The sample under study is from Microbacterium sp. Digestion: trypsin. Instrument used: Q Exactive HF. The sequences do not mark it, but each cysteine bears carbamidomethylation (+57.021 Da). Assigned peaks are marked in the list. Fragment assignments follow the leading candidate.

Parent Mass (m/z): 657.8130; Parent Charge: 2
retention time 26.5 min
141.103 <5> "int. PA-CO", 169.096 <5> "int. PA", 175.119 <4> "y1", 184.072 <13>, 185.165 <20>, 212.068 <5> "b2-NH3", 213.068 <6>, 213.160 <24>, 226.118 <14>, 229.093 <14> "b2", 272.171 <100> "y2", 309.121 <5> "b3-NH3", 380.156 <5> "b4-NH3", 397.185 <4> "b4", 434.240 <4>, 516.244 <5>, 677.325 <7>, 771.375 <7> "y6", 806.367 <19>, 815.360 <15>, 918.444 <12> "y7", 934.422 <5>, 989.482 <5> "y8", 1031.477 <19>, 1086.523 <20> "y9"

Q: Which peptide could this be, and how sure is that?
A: NNPAFQQQDPR
Confidence: almost certain, 99%